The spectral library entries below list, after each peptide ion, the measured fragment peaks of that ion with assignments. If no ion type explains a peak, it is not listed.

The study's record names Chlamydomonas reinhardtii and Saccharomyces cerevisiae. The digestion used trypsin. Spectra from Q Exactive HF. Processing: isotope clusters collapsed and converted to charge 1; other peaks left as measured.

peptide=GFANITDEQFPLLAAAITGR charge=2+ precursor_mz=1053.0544
175.120 28 y1+
205.098 12 b2+
276.134 9 b3+
333.190 16 y3+
503.262 9 b5+
517.306 10 y5+
588.347 11 y6+
659.388 16 y7+
982.605 100 y10+
1129.671 45 y11+
1257.730 30 y12+
1386.778 21 y13+
1501.799 39 y14+
1602.843 73 y15+
Confidence in the match: 99%

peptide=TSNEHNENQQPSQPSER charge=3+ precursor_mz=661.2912
158.094 2 y1-NH3+
161.093 3 a2+
175.119 8 y1+
185.093 2 int. PS
189.089 5 b2+
244.094 3 int. NE
313.152 3 int. QPS
381.155 1 int. NEH
400.701 3 y7++
455.176 2 b8-NH3++
463.686 2 b8++
471.220 3 y4-NH3+
488.247 22 y4+
510.196 2 int. EHNE
541.236 1 a5+
569.237 2 b5+
599.279 2 y5-NH3+
616.305 5 y5+
683.274 5 b6+
703.334 11 y6+
782.388 3 y7-H2O+
783.367 2 y7-NH3+
800.389 100 y7+
812.325 3 b7+
909.347 4 b8-NH3+
911.411 2 y8-NH3+
926.359 5 b8+
928.442 3 y8+
1037.396 3 b9-NH3+
1054.422 13 b9+
1165.464 1 b10-NH3+
1182.480 4 b10+
Confidence in the match: 99%

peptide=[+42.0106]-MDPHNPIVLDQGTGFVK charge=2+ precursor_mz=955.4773
147.113 9 y1+
246.182 6 y2+
349.160 30 int. PHN
424.254 10 int. NPIV
495.202 11 a4+
505.185 5 b4-H2O+
523.196 32 b4+
551.319 30 y5+
608.340 9 y6+
609.244 13 a5+
637.239 36 b5+
719.374 10 y7-NH3+
736.398 16 y7+
847.374 9 b7+
851.426 13 y8+
946.446 8 b8+
947.475 6 y9-NH3+
964.509 20 y9+
1063.577 18 y10+
1255.697 5 y12-H2O+
1273.713 100 y12+
1387.758 34 y13+
1524.815 7 y14+
1621.867 35 y15+
Confidence in the match: 99%